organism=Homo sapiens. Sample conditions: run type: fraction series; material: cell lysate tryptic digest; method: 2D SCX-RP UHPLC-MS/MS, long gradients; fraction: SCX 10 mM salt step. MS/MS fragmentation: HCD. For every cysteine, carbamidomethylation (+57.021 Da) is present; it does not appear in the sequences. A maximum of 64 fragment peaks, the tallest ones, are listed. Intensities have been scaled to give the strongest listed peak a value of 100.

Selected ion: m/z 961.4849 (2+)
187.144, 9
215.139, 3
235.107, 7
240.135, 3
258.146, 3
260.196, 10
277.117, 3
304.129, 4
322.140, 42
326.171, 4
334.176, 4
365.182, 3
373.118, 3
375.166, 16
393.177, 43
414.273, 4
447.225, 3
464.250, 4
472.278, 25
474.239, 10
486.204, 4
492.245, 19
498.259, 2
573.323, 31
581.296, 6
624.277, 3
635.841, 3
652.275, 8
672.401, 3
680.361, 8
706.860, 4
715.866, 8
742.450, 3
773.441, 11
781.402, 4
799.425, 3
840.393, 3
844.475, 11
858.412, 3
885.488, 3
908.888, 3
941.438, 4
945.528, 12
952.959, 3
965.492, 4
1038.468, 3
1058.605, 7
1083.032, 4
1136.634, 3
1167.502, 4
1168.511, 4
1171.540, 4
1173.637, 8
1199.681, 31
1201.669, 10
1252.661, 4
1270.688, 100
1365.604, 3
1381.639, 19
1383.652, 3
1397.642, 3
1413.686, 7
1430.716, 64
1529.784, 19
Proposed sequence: SAYAVCPDITATVTPDLK (confident)
Molecular formula: C84H136N20O29S | Observed mass: 1920.955 Da
Annotated peaks: internal-IT-CO at 187.144 | internal-IT at 215.139 | internal-AY at 235.107 | y2 at 260.196 | b3-H2O at 304.129 | b3 at 322.140 | internal-PDI at 326.171 | internal-YAV at 334.176 | a4 at 365.182 | internal-CPD at 373.118 | b4-H2O at 375.166 | b4 at 393.177 | a5 at 464.250 | y4 at 472.278 | b5-H2O at 474.239 | internal-CPDI at 486.204 | b5 at 492.245 | internal-PDITA at 498.259 | y5 at 573.323 | a6 at 624.277 | y12²⁺ at 635.841 | b6 at 652.275 | y13-H2O²⁺ at 706.860 | y13²⁺ at 715.866 | y7 at 773.441 | y8 at 844.475 | y9 at 945.528 | precursor-NH3²⁺ at 952.959 | y10 at 1058.605 | y11 at 1173.637 | y12 at 1270.688 | y13-NH3 at 1413.686 | y13 at 1430.716 | y14 at 1529.784